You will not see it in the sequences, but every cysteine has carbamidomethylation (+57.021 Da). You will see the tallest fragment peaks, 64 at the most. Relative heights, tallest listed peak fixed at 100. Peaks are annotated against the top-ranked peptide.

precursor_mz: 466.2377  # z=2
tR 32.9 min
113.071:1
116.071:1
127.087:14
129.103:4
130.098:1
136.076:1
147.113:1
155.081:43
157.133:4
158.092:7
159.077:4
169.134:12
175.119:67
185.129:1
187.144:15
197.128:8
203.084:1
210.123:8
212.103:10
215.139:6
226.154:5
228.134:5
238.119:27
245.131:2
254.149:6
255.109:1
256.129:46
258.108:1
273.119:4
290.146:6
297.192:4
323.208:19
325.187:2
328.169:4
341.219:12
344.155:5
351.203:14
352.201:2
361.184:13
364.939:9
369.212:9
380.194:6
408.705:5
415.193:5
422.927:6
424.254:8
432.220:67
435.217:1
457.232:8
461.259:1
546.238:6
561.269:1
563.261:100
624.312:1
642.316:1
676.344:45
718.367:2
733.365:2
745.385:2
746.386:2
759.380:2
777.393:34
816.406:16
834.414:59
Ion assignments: 175.12 y1 +R, 290.15 y2 +D, 361.18 y3 +A, 432.22 y4 +A, 563.26 y5 +M, 676.34 y6 +L, 777.39 y7 +T, 834.41 y8 +G, 155.08 b2 +PG, 256.13 b3 +T, 369.21 b4 +L, 158.09 y1-17, 273.12 y2-17, 344.16 y3-17, 415.19 y4-17, 546.24 y5-17, 759.38 y7-18, 380.19 y7-18^2, 816.41 y8-18, 408.71 y8-18^2, 238.12 b3-18, 351.20 b4-18, 624.31 b7-18, 127.09 a2, 228.13 a3, 341.22 a4, 457.23 precursor-18^2, 159.08 int. GT, 187.14 int. TL-28, 197.13 int. TL-18, 203.08 int. MA, 215.14 int. TL, 245.13 int. LM, 258.11 int. AAD
Peptide call: PGTLMAADR (prob. 99%)
Modified residues: none; Molecular formula: C38H66N12O13S; Mass error: +1.7 ppm; Protein: G protein pathway suppressor 2 (GPS2, Q13227); Residues: 141-149; Precursor neutral mass: 930.461 Da; Order not shown by the fragments: none

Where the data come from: Species of origin: Homo sapiens. Proteins were proteolysed with trypsin. Tandem mass spectra were obtained by HCD.